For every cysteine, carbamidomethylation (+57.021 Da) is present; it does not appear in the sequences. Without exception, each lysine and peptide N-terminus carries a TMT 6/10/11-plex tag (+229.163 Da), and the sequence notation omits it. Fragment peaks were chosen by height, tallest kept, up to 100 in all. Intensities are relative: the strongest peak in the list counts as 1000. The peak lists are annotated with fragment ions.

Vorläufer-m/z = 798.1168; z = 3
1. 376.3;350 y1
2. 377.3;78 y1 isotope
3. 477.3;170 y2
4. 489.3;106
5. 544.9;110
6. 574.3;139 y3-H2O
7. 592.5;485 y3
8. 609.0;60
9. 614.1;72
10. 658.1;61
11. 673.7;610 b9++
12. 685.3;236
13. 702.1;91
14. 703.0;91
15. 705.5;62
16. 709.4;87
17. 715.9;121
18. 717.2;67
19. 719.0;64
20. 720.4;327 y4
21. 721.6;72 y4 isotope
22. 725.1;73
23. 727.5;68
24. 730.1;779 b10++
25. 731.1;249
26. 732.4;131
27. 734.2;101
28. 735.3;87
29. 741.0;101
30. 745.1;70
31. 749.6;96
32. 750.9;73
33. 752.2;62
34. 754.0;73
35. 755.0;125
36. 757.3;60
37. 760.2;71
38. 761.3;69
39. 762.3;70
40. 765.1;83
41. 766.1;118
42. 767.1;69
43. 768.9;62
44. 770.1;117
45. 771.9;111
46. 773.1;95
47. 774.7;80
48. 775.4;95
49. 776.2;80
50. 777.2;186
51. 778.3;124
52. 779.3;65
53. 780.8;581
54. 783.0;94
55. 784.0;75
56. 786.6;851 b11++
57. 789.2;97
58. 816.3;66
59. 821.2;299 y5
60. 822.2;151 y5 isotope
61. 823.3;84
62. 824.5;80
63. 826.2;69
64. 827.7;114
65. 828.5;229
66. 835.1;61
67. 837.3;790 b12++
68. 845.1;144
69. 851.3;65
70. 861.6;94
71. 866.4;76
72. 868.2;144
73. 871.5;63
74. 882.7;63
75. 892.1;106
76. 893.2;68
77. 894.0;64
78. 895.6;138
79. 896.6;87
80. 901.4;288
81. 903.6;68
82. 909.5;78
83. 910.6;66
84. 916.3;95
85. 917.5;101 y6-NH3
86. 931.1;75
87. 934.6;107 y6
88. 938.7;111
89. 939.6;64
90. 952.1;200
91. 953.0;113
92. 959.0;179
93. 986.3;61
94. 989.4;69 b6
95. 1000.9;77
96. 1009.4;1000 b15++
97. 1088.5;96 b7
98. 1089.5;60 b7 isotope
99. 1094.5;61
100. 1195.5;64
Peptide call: IQLFEEVQELLTQDTK, confident, 99%
Error: -0.7 ppm | Matched intensity: 44% | Specificity: one end was not made by the enzyme | Residues the ladder does not order: I1-E6, Q8-E9

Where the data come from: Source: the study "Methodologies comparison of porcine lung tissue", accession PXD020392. organism=Sus scrofa domesticus. Experimental condition: material: lung tissue; tmt mix: control and hydrogen sulfide inhalation lung samples; fraction: fraction 4. Proteolysis: trypsin. Acquired on Orbitrap Fusion Lumos with CID. The fragment scans are low resolution (about ±0.5 m/z).